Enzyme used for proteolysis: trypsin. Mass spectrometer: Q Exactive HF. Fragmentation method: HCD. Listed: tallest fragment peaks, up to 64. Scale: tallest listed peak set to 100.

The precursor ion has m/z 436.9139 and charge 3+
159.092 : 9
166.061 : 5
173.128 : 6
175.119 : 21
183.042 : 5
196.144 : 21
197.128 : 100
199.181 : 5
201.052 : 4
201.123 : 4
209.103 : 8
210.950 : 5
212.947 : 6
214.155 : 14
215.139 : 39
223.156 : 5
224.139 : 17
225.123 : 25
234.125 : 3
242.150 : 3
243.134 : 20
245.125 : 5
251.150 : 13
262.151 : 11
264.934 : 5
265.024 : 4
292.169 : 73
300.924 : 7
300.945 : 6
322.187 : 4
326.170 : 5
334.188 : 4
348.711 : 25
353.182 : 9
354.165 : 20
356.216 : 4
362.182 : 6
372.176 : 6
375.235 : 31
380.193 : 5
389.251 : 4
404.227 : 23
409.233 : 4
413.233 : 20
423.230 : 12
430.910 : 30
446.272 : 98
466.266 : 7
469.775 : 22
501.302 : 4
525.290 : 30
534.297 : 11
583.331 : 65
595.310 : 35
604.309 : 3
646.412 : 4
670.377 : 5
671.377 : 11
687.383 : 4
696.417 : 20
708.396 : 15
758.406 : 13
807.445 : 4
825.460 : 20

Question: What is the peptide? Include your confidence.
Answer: {"QLEIEIHALSR": "very high, 99%"}

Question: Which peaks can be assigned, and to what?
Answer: 175.119 y1, 262.151 y2, 375.235 y3, 446.272 y4, 583.331 y5, 292.169 y5++, 696.417 y6, 348.711 y6++, 825.460 y7, 413.233 y7++, 469.775 y8++, 534.297 y9++, 242.150 b2, 245.125 y2-NH3, 807.445 y7-H2O, 404.227 y7-H2O++, 525.290 y9-H2O++, 224.139 b2-H2O, 225.123 b2-NH3, 353.182 b3-H2O, 354.165 b3-NH3, 466.266 b4-H2O, 595.310 b5-H2O, 708.396 b6-H2O, 423.230 b7-H2O++, 214.155 a2, 430.910 p-H2O+++, 173.128 LS-CO internal, 201.123 LS internal, 209.103 HA internal, 215.139 LE-CO internal, 223.156 IH-CO internal, 243.134 LE internal, 251.150 IH internal, 322.187 IHA internal, 356.216 LEI internal, 362.182 EIH-H2O internal, 372.176 EIE internal, 380.193 EIH internal

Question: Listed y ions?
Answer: y1, y2, y3, y4, y5, y6, y7, y8 and y9.

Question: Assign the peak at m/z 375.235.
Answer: Peak at m/z 375.235, assigned y3: the last 3 residues (LSR), charge 1+.

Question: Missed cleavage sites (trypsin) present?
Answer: No site was missed.